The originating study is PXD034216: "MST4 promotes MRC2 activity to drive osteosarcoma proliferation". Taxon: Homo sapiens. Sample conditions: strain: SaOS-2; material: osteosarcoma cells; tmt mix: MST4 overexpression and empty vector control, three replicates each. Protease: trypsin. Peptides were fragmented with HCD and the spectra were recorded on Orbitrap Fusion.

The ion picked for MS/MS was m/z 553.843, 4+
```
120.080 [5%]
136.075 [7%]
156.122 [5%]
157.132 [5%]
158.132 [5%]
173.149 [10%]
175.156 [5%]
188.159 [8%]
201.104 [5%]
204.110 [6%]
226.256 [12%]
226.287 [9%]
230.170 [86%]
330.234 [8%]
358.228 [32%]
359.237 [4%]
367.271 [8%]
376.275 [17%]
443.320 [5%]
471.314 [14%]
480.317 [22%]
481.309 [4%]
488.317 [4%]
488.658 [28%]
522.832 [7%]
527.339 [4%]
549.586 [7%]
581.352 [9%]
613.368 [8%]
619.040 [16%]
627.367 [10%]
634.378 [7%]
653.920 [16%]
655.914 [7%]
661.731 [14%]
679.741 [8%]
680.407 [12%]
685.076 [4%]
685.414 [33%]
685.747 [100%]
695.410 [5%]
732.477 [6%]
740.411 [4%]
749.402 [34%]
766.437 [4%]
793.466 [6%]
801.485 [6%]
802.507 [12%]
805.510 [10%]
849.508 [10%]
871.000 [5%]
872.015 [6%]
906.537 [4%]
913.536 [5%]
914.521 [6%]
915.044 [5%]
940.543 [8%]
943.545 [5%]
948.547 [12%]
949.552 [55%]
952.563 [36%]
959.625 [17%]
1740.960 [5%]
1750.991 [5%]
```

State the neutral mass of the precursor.
With 1.00728 as the proton mass, (m/z − 1.00728) × 4 = 2211.343 Da.

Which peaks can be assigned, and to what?
230.170 tag ion, 749.402 b4, 358.228 b1, 488.658 y6^3, 480.317 y4^2, 376.275 y1, 959.625 y4, 619.040 y9^3, 471.314 b2, 627.367 b6^2, 581.352 y8^3, 367.271 y2^2, 330.234 a1, 549.586 parent-NH3^4, 136.075 imm Y, 634.378 b3, 732.477 y6^2, 443.320 a2, 120.080 imm F, 740.411 b8^2

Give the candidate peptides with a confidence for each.
(tmt)-QIYDK(tmt)FPEK(tmt)K(tmt) (99%)

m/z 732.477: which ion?
At m/z 732.477: y6^2, corresponding to the last 6 residues (KFPEKK), charge 2+.

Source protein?
Transcriptional enhancer factor TEF-3 (TEAD4, Q15561), residues 269 to 278; number of other genes with the same peptide: 3.

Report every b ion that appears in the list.
b1, b2, b3, b4, b6 and b8.